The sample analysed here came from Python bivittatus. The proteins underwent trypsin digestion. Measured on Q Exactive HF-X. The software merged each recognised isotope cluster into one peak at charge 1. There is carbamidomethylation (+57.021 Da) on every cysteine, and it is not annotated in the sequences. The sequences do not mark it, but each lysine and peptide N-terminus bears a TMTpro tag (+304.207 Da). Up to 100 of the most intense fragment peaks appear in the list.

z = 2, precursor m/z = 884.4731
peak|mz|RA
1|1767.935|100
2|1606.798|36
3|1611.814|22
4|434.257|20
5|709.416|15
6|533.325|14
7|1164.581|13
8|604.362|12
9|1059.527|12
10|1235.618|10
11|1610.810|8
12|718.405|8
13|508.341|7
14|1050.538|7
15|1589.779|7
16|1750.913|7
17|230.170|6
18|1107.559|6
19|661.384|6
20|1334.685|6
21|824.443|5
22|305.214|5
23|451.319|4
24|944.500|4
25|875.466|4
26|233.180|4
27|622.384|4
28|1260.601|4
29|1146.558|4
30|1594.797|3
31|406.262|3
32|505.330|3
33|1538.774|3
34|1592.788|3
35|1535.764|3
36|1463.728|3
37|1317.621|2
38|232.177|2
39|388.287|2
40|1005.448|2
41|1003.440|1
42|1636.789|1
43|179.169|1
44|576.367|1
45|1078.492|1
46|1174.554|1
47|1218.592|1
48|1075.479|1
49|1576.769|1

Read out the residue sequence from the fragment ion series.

Precursor (2+) at m/z 884.4731: neutral mass 1766.932 Da.

The y ladder begins at 19.018 (water plus a proton) and is read from the C-terminus:
y1 451.319: +432.301 = K(+304.21)
y2 508.341: +57.022 = G
y3 622.384: +114.043 = N
y4 709.416: +87.032 = S
y5 824.443: +115.027 = D
y7 1050.538: +226.095 = perhaps E + P (order unknown)
y8 1107.559: +57.021 = G
y9 1164.581: +57.022 = G
y10 1235.618: +71.037 = A
y11 1334.685: +99.067 = V
MH+ - last y ion: 433.25 = E with the terminal +304.21

b series, read from the N-terminus, beginning at a proton (1.007):
b1 434.257: +433.250 = E with the terminal +304.21
b2 533.325: +99.068 = V
b3 604.362: +71.037 = A
b4 661.384: +57.022 = G
b5 718.405: +57.021 = G
b7 944.500: +226.095 = perhaps E + P (order unknown)
b8 1059.527: +115.027 = D
b9 1146.558: +87.031 = S
b10 1260.601: +114.043 = N
b11 1317.621: +57.020 = G
(MH+ - H2O) less the final b ion: 432.31 = K(+304.21)

Combined: EVAGG[226.095]DSNGK. These steps give only the mass of each gap.

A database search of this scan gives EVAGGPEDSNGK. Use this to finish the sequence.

226.095 = PE (calculated 226.095)
Peptide mass: 1766.930 Da (calculated).

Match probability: 0.99
Peaks accounted for: 305.214 whole tag; 406.262 a1; 434.257 b1; 451.319 y1; 505.330 a2; 508.341 y2; 533.325 b2; 576.367 a3; 604.362 b3; 622.384 y3; 661.384 b4; 709.416 y4; 718.405 b5; 824.443 y5; 875.466 precursor-H2O^2; 944.500 b7; 1050.538 y7; 1059.527 b8; 1107.559 y8; 1146.558 b9; 1164.581 y9; 1218.592 y10-NH3; 1235.618 y10; 1260.601 b10; 1317.621 b11; 1334.685 y11; 1767.935 precursor